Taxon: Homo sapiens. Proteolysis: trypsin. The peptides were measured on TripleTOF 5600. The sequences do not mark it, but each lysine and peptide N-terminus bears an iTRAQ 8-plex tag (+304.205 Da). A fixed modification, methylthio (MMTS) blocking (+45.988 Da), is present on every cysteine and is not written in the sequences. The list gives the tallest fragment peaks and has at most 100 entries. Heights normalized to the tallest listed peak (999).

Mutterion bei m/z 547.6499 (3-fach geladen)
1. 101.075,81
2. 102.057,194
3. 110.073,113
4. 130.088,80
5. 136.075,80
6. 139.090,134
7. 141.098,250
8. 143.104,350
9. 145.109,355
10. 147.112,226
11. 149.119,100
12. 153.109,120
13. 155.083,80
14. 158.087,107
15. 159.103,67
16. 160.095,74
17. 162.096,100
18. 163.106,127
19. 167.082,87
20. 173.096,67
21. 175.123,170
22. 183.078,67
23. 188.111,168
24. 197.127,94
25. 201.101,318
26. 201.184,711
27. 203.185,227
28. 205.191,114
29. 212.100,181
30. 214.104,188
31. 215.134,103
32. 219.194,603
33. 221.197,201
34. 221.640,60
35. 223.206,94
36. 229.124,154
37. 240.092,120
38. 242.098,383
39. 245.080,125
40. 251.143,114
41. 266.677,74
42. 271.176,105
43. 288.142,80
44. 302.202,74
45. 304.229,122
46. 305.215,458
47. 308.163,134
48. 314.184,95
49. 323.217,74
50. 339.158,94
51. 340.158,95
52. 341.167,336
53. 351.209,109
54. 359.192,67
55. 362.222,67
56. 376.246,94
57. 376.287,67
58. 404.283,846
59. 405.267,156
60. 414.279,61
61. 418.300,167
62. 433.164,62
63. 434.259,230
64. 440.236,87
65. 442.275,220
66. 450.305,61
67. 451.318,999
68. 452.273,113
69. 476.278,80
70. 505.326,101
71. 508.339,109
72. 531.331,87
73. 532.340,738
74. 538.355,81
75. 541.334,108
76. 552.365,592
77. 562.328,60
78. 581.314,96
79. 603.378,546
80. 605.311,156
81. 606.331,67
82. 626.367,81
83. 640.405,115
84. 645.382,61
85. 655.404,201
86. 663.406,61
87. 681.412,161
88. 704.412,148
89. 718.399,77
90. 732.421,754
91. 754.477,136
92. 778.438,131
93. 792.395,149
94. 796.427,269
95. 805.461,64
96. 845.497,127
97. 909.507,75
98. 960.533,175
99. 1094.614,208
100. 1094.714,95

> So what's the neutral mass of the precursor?
1639.928 Da [(m/z − 1.00728) × 3].

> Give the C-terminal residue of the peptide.
Lysine, K.

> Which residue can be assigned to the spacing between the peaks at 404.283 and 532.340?
The spacing of 128.057 matches glutamine (Q), whose residue mass is 128.059.

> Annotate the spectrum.
y_1+ +K: 451.318
y_2+ +T: 552.365
y_3+ +E: 681.412
y_4+ +D: 796.427
y_5+ +L: 909.507
b_1+ +V: 404.283
b_2+ +Q: 532.340
b_3+ +A: 603.378
b_4+ +E: 732.421
b_5+ +L: 845.497
b_6+ +D: 960.533
y_3-H2O+: 663.406
y_4-H2O+: 778.438
a_1+: 376.287
intact tag: 305.215

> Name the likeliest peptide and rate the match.
VQAELDETK
P(correct): 99%